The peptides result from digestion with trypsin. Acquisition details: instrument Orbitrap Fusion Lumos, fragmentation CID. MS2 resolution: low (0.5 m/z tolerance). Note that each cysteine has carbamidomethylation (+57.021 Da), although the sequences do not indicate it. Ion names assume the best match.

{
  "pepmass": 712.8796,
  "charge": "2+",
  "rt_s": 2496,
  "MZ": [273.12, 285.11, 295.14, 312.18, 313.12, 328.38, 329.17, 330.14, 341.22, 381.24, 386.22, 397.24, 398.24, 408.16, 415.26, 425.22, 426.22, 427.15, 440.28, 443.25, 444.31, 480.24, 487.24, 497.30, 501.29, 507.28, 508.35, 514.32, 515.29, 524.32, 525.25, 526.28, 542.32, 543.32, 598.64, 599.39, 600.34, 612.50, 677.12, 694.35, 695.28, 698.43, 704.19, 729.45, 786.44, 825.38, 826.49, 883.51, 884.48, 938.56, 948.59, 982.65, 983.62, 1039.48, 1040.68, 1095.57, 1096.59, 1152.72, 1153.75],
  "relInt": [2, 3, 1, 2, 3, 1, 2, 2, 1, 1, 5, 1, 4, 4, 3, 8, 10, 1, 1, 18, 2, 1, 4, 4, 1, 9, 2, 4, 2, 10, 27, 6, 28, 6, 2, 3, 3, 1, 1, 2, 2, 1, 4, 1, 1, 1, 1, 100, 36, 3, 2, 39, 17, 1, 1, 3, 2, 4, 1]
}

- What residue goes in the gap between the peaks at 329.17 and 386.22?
  The gap is 57.05, which matches glycine (G), residue mass 57.02.

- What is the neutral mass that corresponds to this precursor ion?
  By the relation M = (m/z − 1.00728) × 2, M is 1423.745 Da.

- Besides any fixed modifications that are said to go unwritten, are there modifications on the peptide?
  No.

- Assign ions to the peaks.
  329.17 y3, 386.22 y4, 487.24 y5, 600.34 y6, 883.51 y9, 982.65 y10, 1095.57 y11, 1152.72 y12, 273.12 b3, 330.14 b4, 443.25 b5, 542.32 b6, 938.56 b10, 1096.59 b12, 313.12 b4-17, 425.22 b5-18, 426.22 b5-17, 524.32 b6-18, 525.25 b6-17, 415.26 a5, 514.32 a6, 427.15 b5-17 isotope, 444.31 b5 isotope, 526.28 b6-17 isotope, 543.32 b6 isotope, 884.48 y9 isotope, 983.62 y10 isotope, 1153.75 y12 isotope

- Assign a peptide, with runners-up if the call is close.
  SNAGIVPADITGPGR 0.99

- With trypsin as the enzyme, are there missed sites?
  No site was missed.